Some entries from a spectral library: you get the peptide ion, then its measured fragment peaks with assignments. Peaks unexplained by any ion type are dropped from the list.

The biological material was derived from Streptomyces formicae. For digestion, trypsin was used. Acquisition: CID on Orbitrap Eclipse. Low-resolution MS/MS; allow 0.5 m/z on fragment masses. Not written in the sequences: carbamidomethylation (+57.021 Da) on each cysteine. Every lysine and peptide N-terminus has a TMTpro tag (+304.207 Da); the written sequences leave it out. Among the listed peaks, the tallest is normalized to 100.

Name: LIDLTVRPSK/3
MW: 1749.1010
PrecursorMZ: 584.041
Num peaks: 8
418.3 5 b1
451.2 6 y1
496.6 10 y6^2+
552.8 100 y7^2+
635.4 15 y3
646.4 53 b3
647.4 14 b3 isotope
666.9 5 y9^2+
Confidence: 0.95

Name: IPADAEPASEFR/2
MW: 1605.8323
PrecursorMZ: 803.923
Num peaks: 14
305.2 5 y2-NH3
322.2 3 y2
390.3 11 a1
418.3 40 b1
701.4 21 b4
706.3 17 y6
707.3 2 y6 isotope
794.9 2 precursor-H2O^2+
901.5 14 b6
906.4 24 y8
907.4 2 y8 isotope
1189.5 100 y11
1285.6 6 b10
1432.6 2 b11
Confidence: 0.99

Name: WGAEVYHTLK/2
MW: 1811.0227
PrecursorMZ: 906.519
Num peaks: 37
451.3 67 y1
463.3 18 a1
491.2 29 b1
548.4 13 b2
564.4 51 y2
619.3 15 b3
647.4 6 y3-H2O
665.4 82 y3
748.4 70 b4
784.5 19 y4-H2O
802.6 79 y4
803.5 10 y4 isotope
819.5 10 a5
847.5 93 b5
897.6 92 precursor-H2O^2+
947.6 9 y5-H2O
965.6 81 y5
966.5 11 y5 isotope
982.5 7 a6
1010.6 100 b6
1011.5 10 b6 isotope
1046.6 6 y6-H2O
1064.7 53 y6
1119.6 15 a7
1147.6 85 b7
1148.6 14 b7 isotope
1175.8 8 y7-H2O
1193.6 25 y7
1230.6 6 b8-H2O
1248.6 50 b8
1249.6 6 b8 isotope
1264.7 15 y8
1303.8 9 y9-H2O
1321.7 92 y9
1343.7 23 b9-H2O
1361.8 57 b9
1362.8 10 b9 isotope
Confidence: 0.99